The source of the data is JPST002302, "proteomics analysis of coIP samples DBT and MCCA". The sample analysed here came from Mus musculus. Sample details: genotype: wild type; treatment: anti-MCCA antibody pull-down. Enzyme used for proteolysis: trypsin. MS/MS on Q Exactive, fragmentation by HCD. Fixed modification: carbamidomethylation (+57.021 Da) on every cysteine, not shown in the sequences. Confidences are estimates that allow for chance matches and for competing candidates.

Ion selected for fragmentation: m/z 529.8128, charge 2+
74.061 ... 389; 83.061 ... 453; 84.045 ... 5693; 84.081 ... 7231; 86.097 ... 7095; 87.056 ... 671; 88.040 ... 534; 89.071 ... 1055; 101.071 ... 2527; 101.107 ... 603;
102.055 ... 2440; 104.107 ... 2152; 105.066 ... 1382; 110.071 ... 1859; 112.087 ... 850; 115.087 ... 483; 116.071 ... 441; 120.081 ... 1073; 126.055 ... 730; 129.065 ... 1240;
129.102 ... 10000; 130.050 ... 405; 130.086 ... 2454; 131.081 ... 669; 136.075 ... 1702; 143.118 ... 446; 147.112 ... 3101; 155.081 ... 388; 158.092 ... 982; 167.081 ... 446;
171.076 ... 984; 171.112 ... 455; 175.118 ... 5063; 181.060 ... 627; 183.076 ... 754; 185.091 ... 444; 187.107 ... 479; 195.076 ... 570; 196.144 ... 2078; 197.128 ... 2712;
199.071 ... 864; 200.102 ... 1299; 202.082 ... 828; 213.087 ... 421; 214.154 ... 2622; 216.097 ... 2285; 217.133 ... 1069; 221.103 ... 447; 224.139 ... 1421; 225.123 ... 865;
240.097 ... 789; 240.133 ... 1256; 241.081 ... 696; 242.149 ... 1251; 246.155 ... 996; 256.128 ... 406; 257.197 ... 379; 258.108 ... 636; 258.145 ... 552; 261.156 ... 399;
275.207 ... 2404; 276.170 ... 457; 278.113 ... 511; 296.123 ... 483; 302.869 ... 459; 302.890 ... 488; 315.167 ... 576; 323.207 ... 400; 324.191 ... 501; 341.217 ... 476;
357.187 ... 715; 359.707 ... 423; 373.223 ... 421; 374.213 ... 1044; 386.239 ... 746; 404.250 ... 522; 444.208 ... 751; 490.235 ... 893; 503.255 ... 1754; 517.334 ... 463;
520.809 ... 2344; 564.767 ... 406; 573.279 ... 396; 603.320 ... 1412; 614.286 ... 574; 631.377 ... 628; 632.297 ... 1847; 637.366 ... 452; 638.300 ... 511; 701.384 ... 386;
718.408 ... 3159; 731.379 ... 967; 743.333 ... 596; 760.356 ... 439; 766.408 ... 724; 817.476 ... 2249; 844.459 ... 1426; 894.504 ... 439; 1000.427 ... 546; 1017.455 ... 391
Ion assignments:
y1: 147.112
y2: 275.207
y3: 404.250
y4: 517.334
y5: 631.377
y6: 718.408
y6²⁺: 359.707
y7: 817.476
b2: 242.149
b3: 341.217
y1-H2O: 129.102
y1-NH3: 130.086
y2-H2O: 257.197
y3-H2O: 386.239
y6-NH3: 701.384
b2-H2O: 224.139
b2-NH3: 225.123
b3-H2O: 323.207
b3-NH3: 324.191
b6-H2O: 637.366
b7-H2O: 766.408
b8-H2O: 894.504
a1: 101.071
a2: 214.154
p-H2O²⁺: 520.809
internal SNL: 315.167
internal SNLE: 444.208
E-H2O immonium: 84.045
K-NH3 immonium: 84.081
L/I immonium: 86.097
N immonium: 87.056
K immonium: 101.107
E immonium: 102.055
Call: QIVSNLEKK
Confidence: uncertain, 50%
Competing matches: QLVSNLEKK (uncertain, 50%)
These differ only by I and L, which have the same mass.
Another precursor seems to contribute: SQLQISNNR, 2+, precursor 530.28. Ions: y1 175.118, b2 216.097, y4 490.235, y5 603.320, y6 731.379, y7 844.459